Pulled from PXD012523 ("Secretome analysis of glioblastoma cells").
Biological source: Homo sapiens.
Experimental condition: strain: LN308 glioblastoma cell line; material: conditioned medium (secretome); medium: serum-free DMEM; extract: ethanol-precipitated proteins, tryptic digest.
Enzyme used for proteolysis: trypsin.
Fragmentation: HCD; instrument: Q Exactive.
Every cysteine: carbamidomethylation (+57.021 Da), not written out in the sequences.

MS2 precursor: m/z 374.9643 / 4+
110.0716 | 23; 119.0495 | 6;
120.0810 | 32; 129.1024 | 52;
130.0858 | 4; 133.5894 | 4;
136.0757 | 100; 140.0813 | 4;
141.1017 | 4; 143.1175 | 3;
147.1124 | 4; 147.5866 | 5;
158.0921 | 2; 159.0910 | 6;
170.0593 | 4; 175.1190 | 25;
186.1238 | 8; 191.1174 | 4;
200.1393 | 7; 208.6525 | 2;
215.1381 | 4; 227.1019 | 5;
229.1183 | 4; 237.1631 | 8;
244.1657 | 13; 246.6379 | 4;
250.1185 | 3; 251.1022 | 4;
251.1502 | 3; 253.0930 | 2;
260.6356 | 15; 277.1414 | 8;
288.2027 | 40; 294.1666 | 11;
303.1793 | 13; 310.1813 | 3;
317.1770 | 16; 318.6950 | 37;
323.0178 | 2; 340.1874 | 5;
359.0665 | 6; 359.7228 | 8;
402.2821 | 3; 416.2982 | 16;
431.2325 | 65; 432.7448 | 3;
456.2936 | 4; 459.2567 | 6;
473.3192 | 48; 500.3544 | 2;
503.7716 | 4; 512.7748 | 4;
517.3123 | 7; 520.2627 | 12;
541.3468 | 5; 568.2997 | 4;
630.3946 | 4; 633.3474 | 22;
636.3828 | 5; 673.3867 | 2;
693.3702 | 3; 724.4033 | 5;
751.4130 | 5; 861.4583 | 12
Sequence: HRPELIDYGKLR
Confidence: 0.99
PTMs: none; Molecular formula: C67H109N21O18; Monoisotopic mass: 1495.8259 Da; Mass error: +1.4 ppm; Explained intensity: 69%; Bond coverage: 9 of 11; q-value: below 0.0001; Source protein: Alpha-actinin-1 (ACTN1, P12814); Organism: Homo sapiens; Observed mass: 1495.828 Da
Peaks accounted for:
* 110.0716 = imm H
* 136.0757 = imm Y
* 147.5866 = b2++
* 158.0921 = y1-NH3+
* 175.1190 = y1+
* 186.1238 = internal-GK
* 200.1393 = y3-NH3++
* 208.6525 = y3++
* 227.1019 = internal-PE
* 229.1183 = internal-ID
* 237.1631 = y4++
* 260.6356 = b4++
* 277.1414 = b2-NH3+
* 288.2027 = y2+
* 294.1666 = b2+
* 310.1813 = y5-NH3++
* 317.1770 = b5++
* 318.6950 = y5++
* 340.1874 = internal-PEL
* 416.2982 = y3+
* 431.2325 = b7++
* 456.2936 = y4-NH3+
* 473.3192 = y4+
* 520.2627 = b4+
* 568.2997 = internal-PELID
* 633.3474 = b5+
* 636.3828 = y5+
* 751.4130 = y6+
* 861.4583 = b7+